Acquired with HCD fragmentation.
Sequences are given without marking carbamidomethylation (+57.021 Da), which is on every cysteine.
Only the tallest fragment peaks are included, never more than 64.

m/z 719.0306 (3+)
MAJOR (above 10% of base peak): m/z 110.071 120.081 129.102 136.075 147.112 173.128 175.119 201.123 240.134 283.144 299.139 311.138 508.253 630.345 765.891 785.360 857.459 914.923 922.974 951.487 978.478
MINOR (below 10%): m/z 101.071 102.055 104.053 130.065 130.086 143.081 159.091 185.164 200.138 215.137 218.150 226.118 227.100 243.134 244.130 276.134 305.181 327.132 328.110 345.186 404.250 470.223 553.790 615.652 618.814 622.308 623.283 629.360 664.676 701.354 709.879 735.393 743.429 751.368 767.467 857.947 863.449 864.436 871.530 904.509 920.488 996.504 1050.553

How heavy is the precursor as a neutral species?
Subtract 1.00728 from the m/z and multiply the result by 3: 2154.070 Da.

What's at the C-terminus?
It is lysine (K).

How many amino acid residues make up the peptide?
Length: 19 residues.

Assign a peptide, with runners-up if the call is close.
YFMGDKDGQLEKLPQ[Deamidated]VSAK (confidence 99%)

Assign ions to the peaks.
101.071 (imm Q), 102.055 (imm E), 104.053 (imm M), 120.081 (imm F), 129.102 (y1-18), 130.086 (y1-17), 136.075 (imm Y), 147.112 (y1), 200.138 (y2-18), 201.123 (y2-17), 215.137 (internal LE-28), 218.150 (y2), 227.100 (internal PQ[Deamidated]), 243.134 (internal LE), 244.130 (internal DK), 283.144 (a2), 305.181 (y3), 311.138 (b2), 404.250 (y4), 615.652 (y17(3+)), 630.345 (y6), 664.676 (y18(3+)), 743.429 (y7), 857.459 (y16(2+)), 871.530 (y8), 922.974 (y17(2+)), 996.504 (y18(2+))